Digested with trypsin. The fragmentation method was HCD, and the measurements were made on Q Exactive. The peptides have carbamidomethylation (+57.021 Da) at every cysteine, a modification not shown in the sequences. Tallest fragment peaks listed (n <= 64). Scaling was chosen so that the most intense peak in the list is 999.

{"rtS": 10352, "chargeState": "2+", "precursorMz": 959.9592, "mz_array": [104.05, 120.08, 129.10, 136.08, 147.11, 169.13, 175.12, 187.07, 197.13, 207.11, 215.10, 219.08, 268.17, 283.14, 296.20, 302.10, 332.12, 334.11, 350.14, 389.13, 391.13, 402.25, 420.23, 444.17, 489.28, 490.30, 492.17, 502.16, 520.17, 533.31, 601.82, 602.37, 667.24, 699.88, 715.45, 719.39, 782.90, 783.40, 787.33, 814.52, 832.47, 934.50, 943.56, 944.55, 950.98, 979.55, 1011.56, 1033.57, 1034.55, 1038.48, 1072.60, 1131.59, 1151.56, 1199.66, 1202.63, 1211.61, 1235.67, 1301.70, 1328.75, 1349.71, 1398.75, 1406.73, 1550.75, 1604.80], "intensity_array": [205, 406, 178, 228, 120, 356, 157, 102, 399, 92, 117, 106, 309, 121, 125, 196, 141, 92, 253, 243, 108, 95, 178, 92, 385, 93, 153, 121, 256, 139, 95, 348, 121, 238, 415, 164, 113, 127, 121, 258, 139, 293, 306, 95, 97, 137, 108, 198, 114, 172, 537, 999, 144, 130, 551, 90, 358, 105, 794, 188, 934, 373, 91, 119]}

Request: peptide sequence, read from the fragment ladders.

For precursor m/z 959.9592 and charge 2+: neutral mass 1917.904 Da.

y ladder, starting at 19.018 for water plus a proton, read from the C-terminus:
y1 175.12: +156.10 = R
y3 402.25: +227.13 = a gap consistent with A + R, or L/I + N, or Q + V
y4 489.28: +87.03 = S
y5 602.37: +113.09 = L/I
y6 715.45: +113.08 = L/I
y7 814.52: +99.07 = V
y8 943.56: +129.04 = E
y9 1072.60: +129.04 = E
y10 1235.67: +163.07 = Y
y11 1349.71: +114.04 = N
y12 1406.73: +57.02 = G
How far from the last y ion to MH+? 512.18 = an unresolved gap

Result: [gap 512.18]GNYEEVLLS[gap 227.13]R, incomplete where a mass is shown. I and L are not distinguished.

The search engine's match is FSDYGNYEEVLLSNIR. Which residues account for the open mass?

- FSDY: calculated 512.191, observed 512.18
- NI: calculated 227.127, observed 227.13
Calculated mass 1917.911 Da; observed 1917.904 Da.

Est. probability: 99%
Annotation: 120.08 imm F; 136.08 imm Y; 175.12 y1; 207.11 a2; 332.12 b3-H2O; 350.14 b3; 402.25 y3; 489.28 y4; 602.37 y5; 667.24 b6-NH3; 715.45 y6; 814.52 y7; 943.56 y8; 1072.60 y9; 1235.67 y10; 1349.71 y11; 1406.73 y12
Further peaks fit a co-eluting peptide: MSDGEPVAPSDIWLCLK, charge 2, m/z 959.46; its peaks: 147.11 y1; 219.08 b2; 334.11 b3; 391.13 b4; 420.23 y3; 520.17 b5; 533.31 y4; 719.39 y5; 787.33 b8; 832.47 y6; 1131.59 y9; 1202.63 y10; 1301.70 y11; 1398.75 y12